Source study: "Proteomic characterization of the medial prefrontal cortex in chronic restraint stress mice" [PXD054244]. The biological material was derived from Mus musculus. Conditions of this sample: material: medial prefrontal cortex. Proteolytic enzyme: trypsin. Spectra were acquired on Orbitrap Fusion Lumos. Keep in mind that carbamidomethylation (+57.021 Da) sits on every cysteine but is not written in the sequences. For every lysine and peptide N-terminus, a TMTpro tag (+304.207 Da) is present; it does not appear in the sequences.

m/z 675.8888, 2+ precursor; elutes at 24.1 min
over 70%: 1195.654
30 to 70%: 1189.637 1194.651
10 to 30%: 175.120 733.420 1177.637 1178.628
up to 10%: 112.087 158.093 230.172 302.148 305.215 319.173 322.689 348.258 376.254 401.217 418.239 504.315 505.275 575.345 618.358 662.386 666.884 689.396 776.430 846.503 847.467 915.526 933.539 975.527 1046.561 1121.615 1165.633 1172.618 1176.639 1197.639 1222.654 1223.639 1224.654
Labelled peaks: imm R-NH3 (112.087); y1-NH3 (158.093); y1 (175.120); y3-NH3 (302.148); intact tag (305.215); y3 (319.173); a1 (348.258); b1 (376.254); y4-NH3 (401.217); y4 (418.239); b2 (504.315); y5 (505.275); b3 (575.345); y6 (618.358); b4 (662.386); precursor-H2O^2+ (666.884); y7 (689.396); b5 (733.420); y8 (776.430); b6 (846.503); y9 (847.467); b7-H2O (915.526); b7 (933.539); y10 (975.527)
Ranked matches:
1. AQASAISVGSR 99%
Precursor mass error: +3.2 ppm
Intensity explained: 34%
Backbone bonds with an ion: 9 of 10
Species: Mus musculus
Measured neutral mass: 1349.763 Da